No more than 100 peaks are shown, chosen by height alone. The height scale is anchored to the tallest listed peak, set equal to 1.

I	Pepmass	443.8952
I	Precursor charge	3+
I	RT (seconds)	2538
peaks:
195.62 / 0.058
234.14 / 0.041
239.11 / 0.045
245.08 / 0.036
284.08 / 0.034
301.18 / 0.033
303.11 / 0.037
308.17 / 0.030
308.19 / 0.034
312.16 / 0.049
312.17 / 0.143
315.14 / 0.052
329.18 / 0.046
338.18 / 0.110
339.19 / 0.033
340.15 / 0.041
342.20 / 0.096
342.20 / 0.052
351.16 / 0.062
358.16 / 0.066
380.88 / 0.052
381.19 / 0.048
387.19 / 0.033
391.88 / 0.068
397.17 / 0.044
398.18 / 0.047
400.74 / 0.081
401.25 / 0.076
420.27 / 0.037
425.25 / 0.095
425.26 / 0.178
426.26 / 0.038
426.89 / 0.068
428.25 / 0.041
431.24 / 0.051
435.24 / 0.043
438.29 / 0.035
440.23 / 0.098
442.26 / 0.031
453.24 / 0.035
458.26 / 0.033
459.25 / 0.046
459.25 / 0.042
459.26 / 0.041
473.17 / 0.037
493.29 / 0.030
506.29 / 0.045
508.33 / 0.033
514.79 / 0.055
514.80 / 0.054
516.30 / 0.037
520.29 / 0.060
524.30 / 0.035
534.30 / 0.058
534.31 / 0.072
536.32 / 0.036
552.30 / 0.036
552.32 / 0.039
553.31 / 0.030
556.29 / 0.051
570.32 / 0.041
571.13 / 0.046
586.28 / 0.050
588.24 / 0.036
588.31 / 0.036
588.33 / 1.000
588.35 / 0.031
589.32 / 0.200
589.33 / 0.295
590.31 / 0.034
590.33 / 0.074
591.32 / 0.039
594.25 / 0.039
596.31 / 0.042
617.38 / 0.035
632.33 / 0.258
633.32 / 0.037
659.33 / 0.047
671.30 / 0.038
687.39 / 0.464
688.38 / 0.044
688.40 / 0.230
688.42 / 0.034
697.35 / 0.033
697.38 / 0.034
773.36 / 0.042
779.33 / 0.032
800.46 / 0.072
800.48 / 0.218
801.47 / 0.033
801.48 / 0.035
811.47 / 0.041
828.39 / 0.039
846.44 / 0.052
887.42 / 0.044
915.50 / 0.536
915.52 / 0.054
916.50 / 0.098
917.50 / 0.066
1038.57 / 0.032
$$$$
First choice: GDEIDLVYLHR (0.99)
Chemical formula: C59H92N16O19
Monoisotopic mass: 1328.6725 Da
Precursor mass error: -6.5 ppm
Intensity explained: 48%
Bond coverage: 7 of 10
From protein: Peptidase S8/S53 domain-containing protein (NEF87_001474, A0ABY6HNV3)
Neutral mass: 1328.664 Da
Order taken from the database: G1-E3, H10-R11
Marked peaks:
ion	m/z
y2	312.17
y3	425.26
y4	588.33
y5	687.39
y6	800.48
y6 2+	400.74
y7	915.50
y7 2+	458.26
y8 2+	514.79
y8-NH3 2+	506.29
y9-H2O 2+	570.32
b4-H2O	397.17
b8-H2O	887.42
int. IDL	342.20
y4 13C	589.33
y4 13C2	590.33
y5 13C	688.40
y7 13C	916.50
y7 13C2	917.50

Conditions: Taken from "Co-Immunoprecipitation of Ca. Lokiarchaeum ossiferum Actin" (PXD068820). Taxon: Candidatus Lokiarchaeum ossiferum. Experimental condition: material: formaldehyde-crosslinked cell lysate; treatment: IgG beads (control); extract: immunoprecipitation, on-bead digest. Proteolysis: trypsin. Measurements were performed with timsTOF HT as the instrument.